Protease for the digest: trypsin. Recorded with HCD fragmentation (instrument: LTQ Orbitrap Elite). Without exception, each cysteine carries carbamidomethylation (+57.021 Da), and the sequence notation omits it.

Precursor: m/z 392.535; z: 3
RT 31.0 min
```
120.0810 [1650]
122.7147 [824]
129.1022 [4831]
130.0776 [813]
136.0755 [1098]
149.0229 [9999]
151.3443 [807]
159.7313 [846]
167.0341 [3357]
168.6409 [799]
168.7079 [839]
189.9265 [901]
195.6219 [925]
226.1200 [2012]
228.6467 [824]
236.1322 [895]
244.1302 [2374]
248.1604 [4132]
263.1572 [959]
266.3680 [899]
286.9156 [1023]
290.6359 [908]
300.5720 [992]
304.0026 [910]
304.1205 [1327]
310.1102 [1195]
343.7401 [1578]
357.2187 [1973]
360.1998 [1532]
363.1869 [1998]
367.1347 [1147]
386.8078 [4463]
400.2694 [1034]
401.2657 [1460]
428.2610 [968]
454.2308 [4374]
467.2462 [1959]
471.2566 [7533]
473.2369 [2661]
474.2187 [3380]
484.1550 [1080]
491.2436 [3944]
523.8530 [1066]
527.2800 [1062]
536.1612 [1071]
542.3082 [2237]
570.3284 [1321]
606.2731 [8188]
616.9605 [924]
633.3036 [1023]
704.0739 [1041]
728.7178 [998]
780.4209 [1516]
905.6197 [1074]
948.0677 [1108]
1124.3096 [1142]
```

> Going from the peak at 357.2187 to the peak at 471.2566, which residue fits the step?
Gap 114.0379: asparagine (N), residue mass 114.0429.

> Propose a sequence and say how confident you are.
* DKINVDQDTK (99%)

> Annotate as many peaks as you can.
y5	606.2731
b4	471.2566
y1-H2O	129.1022
b4-NH3	454.2308
y2	248.1604
y4	491.2436
y4-NH3	474.2187
y4-H2O	473.2369
b2	244.1302
b2-H2O	226.1200
y3	363.1869
b3	357.2187
b5	570.3284
b4(2+)	236.1322

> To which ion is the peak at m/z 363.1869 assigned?
m/z 363.1869 represents y3, namely the last 3 residues (DTK), charge 1+.

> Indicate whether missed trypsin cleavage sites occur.
Uncut after K2; total 1.

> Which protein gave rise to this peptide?
Small ribosomal subunit protein eS17B (rps1702, Q9P7J6), residues 94 to 103.